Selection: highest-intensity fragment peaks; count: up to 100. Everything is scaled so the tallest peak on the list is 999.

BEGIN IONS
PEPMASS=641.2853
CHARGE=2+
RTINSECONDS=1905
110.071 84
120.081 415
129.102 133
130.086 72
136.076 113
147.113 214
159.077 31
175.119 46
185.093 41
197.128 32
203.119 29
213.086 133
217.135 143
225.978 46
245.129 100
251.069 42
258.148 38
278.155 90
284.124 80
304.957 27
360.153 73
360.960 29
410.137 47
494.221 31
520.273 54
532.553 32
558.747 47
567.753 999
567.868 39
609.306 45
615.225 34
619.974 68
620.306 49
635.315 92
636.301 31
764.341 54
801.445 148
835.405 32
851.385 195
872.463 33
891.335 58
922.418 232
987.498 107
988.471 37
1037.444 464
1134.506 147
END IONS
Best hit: FPDASEDELMK
Confidence: 0.99
Alternatives: none found
Modifications: none
Calculated monoisotopic mass: 1280.5595 Da
Residues whose order the peaks leave open: none
Interpreted peaks: {"y1": 147.113, "y2": 278.155, "y4": 520.273, "y5": 635.315, "y6": 764.341, "y7": 851.385, "y8": 922.418, "y9": 1037.444, "y10": 1134.506, "y10^2": 567.753, "b2": 245.129, "b3": 360.153, "b8": 891.335, "y1-H2O": 129.102, "y1-NH3": 130.086, "y10-H2O^2": 558.747, "a2": 217.135, "AS internal": 159.077, "PD-CO internal": 185.093, "PD internal": 213.086, "PDA internal": 284.124, "PDASED internal": 615.225, "immonium F": 120.081}

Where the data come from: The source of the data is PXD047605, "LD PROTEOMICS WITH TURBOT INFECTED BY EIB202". Biological source: Scophthalmus maximus. Recorded for this sample: material: liver lipid droplets; time: 48 hours post-injection; treatment: PBS injection (control). Protein digestion was performed with trypsin. Spectra were recorded on Q Exactive HF using HCD fragmentation.